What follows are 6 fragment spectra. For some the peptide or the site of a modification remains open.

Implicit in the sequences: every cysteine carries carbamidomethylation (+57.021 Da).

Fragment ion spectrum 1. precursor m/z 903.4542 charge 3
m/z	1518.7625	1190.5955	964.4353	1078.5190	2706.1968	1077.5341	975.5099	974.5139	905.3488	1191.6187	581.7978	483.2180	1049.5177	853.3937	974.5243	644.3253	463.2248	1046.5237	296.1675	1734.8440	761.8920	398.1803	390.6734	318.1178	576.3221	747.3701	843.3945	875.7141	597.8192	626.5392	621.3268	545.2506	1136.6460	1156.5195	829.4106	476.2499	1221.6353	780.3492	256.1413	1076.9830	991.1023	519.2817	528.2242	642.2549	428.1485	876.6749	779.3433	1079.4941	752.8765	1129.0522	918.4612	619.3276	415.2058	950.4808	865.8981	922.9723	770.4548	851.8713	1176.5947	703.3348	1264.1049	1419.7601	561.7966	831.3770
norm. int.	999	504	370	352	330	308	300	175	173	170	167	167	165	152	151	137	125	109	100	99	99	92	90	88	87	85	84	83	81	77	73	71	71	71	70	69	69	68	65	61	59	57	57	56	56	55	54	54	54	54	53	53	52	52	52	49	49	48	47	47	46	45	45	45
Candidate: HEPVGVCGQIIPWNFPLVM[+15.9949]QGWK
How sure: 90%
Explained intensity: 41%
Marked peaks: 1518.7625 y12, 1190.5955 b11, 964.4353 b9, 1077.5341 b10, 974.5139 y8, 1049.5177 a10, 644.3253 b12^2, 463.2248 b4, 1734.8440 b15, 398.1803 int(PWN), 545.2506 int(PWNF), 1221.6353 y21^2, 779.3433 b7, 619.3276 b6

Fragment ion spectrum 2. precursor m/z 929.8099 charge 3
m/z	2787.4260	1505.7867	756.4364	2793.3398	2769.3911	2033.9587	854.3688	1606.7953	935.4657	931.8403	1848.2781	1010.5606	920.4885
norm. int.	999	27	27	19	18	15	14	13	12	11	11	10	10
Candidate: GPLQHHNLLVCHVTDFYPGSIQVR
How sure: 60%
Marked peaks: 2787.4260 prec, 1505.7867 b13, 756.4364 y7, 1606.7953 b14, 1010.5606 b9

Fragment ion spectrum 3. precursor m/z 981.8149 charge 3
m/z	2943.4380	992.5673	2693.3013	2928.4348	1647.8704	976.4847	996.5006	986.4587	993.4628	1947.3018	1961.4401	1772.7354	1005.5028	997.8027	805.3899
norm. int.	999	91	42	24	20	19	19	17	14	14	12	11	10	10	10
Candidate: IHECQWVVEDAPNPDVLLSHKDDVK
How sure: 60%
Marked peaks: 2943.4380 prec, 2693.3013 y23, 1647.8704 y15, 993.4628 b17-17^2, 1772.7354 b15-18

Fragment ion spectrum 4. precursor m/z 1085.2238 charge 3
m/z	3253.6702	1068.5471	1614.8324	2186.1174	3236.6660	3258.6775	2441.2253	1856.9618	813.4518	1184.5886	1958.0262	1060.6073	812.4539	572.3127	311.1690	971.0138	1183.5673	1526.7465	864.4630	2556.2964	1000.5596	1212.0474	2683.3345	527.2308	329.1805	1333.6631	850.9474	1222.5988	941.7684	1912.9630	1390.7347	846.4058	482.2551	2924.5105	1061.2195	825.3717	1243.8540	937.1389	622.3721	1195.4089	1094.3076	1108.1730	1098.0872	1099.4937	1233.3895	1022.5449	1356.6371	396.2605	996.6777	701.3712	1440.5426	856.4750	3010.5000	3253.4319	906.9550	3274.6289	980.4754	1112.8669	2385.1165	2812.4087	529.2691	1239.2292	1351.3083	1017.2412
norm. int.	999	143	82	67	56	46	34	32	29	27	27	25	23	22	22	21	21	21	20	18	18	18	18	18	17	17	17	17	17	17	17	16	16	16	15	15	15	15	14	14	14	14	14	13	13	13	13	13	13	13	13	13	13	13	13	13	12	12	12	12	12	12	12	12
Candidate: GLASLEQLYLHFNQIETLDPDSFQHLPK
How sure: 90%
Explained intensity: 66%
Marked peaks: 3253.6702 prec, 1068.5471 y9, 1614.8324 b14, 2186.1174 b19, 1856.9618 b16, 1958.0262 b17, 812.4539 b8, 311.1690 b4-18, 1183.5673 y10, 1526.7465 y13, 864.4630 b15^2, 2683.3345 y22, 329.1805 b4, 1333.6631 y22-17^2, 622.3721 y5, 856.4750 y7, 3010.5000 b26, 2812.4087 y23

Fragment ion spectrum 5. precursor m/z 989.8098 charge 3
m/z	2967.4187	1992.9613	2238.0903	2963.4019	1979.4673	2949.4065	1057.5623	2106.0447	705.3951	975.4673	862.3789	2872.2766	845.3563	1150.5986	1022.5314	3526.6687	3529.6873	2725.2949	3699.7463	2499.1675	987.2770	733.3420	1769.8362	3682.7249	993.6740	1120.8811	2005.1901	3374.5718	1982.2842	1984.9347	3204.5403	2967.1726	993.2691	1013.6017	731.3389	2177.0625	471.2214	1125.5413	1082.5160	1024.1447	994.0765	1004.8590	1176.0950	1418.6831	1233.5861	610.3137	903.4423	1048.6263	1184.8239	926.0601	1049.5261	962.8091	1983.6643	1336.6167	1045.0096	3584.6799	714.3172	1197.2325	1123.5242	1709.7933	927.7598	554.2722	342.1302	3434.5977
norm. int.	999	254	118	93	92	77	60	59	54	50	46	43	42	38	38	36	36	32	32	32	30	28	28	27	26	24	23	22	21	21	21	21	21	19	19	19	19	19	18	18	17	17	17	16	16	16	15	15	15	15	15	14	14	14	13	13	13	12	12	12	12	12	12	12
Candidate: LENNM[+15.9949]LMLPSVRPQDAGTYVCTATNR
How sure: 60%
Marked peaks: 2967.4187 prec, 1992.9613 y18, 2106.0447 y19, 975.4673 b8, 862.3789 b7, 845.3563 b7-17, 2725.2949 y24, 731.3389 b6, 471.2214 b4, 1045.0096 y19-17^2, 714.3172 b6-17, 1709.7933 y15

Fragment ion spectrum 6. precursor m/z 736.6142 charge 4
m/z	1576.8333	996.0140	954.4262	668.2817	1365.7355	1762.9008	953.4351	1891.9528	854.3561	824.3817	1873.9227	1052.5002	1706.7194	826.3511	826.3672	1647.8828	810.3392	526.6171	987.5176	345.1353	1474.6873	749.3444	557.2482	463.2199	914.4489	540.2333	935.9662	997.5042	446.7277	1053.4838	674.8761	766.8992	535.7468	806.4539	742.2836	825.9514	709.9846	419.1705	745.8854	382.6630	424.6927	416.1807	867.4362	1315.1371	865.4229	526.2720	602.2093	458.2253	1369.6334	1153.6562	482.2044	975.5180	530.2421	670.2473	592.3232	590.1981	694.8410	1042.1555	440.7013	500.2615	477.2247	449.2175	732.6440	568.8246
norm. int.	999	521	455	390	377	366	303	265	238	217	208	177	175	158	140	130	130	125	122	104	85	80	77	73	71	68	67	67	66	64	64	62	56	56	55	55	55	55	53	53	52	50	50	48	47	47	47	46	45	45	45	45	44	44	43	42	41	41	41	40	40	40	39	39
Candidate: IHECQWVVEDAPNPDVLLSHKDDVK
How sure: 90%
Explained intensity: 55%
Marked peaks: 1576.8333 y14, 996.0140 y18^2, 668.2817 b5, 1365.7355 y12, 1762.9008 y16, 953.4351 b7, 1891.9528 y17, 854.3561 b6, 1873.9227 y17-18, 1052.5002 b8, 826.3672 a6, 1647.8828 y15, 540.2333 b4, 419.1705 b6-17^2, 458.2253 y4-18, 1153.6562 y10, 477.2247 b7^2, 568.8246 y10-17^2

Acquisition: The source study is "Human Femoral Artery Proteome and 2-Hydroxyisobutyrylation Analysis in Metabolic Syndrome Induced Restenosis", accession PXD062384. The biological source of the sample is Homo sapiens. Cleaved with trypsin. Acquired on timsTOF Pro. The software merged each recognised isotope cluster into one peak at charge 1.